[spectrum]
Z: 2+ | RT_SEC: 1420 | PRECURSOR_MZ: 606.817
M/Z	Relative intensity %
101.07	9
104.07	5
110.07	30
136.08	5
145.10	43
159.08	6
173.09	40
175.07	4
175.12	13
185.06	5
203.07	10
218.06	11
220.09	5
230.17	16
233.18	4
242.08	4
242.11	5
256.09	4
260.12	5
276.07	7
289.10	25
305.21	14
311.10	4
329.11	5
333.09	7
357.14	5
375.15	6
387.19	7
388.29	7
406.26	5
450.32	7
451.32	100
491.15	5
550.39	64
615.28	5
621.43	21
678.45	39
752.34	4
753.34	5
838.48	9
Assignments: {"y1": 451.32, "y2": 550.39, "y3": 621.43, "y4": 678.45, "y5": 838.48, "b2": 173.09, "b3": 260.12, "b4": 375.15, "b3-H2O": 242.11, "b4-H2O": 357.14, "a2": 145.10, "AS internal": 159.08, "SD-CO internal": 175.07, "SD-H2O internal": 185.06, "SD internal": 203.07, "C[Carbamidomethyl]G internal": 218.06, "DC[Carbamidomethyl] internal": 276.07, "C[Carbamidomethyl]GA internal": 289.10, "DC[Carbamidomethyl]G internal": 333.09, "whole tag": 305.21}
Match: TASDC[Carbamidomethyl]GAVK[TMTpro]
Conf.: 99%
Chemical formula: C43[13C]7H86N12[15N]2O18S | Calculated monoisotopic mass: 1211.6141 Da | Bond coverage: 7 of 8 | Protein: Prosaposin (PSAP, P07602) | Protein positions: 38-46

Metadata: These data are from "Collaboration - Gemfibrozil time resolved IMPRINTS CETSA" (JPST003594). Organism(s): Homo sapiens. Conditions of this sample: strain: PC3; fraction: 18. Protease used: trypsin. The fragmentation method was HCD, and the measurements were made on Q Exactive.